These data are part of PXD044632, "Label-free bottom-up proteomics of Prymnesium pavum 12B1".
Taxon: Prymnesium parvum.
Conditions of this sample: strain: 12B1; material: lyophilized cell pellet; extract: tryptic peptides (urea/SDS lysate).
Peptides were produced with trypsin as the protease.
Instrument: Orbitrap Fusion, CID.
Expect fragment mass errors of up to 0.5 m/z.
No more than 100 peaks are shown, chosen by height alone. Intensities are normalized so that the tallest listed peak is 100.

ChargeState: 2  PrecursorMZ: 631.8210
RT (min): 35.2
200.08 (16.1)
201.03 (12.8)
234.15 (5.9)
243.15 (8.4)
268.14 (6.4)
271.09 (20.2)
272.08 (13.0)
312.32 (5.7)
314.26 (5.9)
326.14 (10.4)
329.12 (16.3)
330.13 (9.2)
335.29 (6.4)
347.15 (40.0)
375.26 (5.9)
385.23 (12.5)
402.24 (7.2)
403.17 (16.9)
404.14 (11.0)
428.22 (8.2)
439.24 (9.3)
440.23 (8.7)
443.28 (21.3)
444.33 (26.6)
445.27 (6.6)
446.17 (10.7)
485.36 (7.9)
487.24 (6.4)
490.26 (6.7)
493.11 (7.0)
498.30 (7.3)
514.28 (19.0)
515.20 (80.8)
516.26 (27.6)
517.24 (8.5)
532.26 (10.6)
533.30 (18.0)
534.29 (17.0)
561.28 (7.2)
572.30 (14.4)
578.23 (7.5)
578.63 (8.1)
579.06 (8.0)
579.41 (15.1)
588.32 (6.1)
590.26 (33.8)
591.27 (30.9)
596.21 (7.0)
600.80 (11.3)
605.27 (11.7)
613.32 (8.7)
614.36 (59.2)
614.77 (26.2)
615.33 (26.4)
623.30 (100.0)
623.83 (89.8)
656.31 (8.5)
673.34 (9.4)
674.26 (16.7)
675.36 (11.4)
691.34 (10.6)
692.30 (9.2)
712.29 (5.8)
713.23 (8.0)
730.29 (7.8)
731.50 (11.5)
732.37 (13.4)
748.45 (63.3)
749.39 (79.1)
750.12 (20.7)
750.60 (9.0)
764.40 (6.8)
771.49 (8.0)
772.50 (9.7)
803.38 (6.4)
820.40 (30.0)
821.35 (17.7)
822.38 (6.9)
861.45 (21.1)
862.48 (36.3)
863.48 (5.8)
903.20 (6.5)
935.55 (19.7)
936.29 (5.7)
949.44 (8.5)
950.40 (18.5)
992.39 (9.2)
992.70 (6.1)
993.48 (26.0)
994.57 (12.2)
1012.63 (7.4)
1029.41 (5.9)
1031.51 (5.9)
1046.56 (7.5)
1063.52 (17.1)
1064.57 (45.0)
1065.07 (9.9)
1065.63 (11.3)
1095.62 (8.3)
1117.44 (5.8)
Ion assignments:
b2: 200.08
y2: 234.15
a3: 243.15
b3: 271.09
y3: 335.29
b4: 402.24
a5: 487.24
b5-NH3: 498.30
b5: 515.20
y11(2+): 532.26
y5: 533.30
b6: 572.30
y6: 590.26
y12(2+): 596.21
b7-NH3: 656.31
b7: 673.34
y7-NH3: 674.26
y7: 691.34
b8-H2O: 712.29
b8: 730.29
y8: 748.45
y9: 861.45
y10: 992.39
b11: 1029.41
y11-NH3: 1046.56
y11: 1063.52
Potential peptides:
1. AQAMLGTGPTTSK: 99%
Formula: C52H91N15O19S; Error: -4.9 ppm; Protein: EML-like second beta-propeller domain-containing protein (AB1Y20_022749, A0AB34JKH3); Taxon: Prymnesium parvum; Precursor neutral mass: 1261.627 Da; Residues whose order the peaks leave open: P9-T10, S12-K13